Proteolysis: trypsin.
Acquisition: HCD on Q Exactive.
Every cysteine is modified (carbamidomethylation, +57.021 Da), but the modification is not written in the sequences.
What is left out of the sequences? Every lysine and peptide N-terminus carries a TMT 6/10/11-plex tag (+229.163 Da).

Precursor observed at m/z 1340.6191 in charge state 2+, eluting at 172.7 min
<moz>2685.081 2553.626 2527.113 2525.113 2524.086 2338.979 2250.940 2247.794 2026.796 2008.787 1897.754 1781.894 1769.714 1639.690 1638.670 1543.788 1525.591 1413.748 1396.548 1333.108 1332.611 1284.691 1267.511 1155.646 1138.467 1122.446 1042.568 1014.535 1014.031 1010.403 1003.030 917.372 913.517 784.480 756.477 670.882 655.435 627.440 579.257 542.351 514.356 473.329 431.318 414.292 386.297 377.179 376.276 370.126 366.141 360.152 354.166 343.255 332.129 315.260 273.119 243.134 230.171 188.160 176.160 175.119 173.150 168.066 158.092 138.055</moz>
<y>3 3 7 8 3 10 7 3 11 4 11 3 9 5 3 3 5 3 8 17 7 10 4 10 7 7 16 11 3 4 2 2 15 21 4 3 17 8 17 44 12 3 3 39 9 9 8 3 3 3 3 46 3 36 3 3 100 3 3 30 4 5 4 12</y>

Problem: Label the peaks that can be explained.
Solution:
* 175.119 = y1
* 377.179 = y3
* 579.257 = y5
* 1010.403 = y9
* 1138.467 = y10
* 1267.511 = y11
* 1396.548 = y12
* 1525.591 = y13
* 1638.670 = y14
* 343.255 = b1
* 414.292 = b2
* 542.351 = b3
* 655.435 = b4
* 784.480 = b5
* 913.517 = b6
* 1042.568 = b7
* 1155.646 = b8
* 1284.691 = b9
* 1413.748 = b10
* 158.092 = y1-17
* 273.119 = y2-17
* 360.152 = y3-17
* 2008.787 = y17-17
* 315.260 = a1
* 386.297 = a2
* 514.356 = a3
* 627.440 = a4
* 243.134 = int LE
* 332.129 = int MEA
* 230.171 = tag ion

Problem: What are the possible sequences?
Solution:
* IAQLEEELEEEQGNMEAMSDR, 0.99

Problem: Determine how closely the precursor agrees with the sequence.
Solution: Error +1.1 ppm vs. calculated m/z 1340.6176.

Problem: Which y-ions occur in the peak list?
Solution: y1, y3, y5, y9, y10, y11, y12, y13 and y14.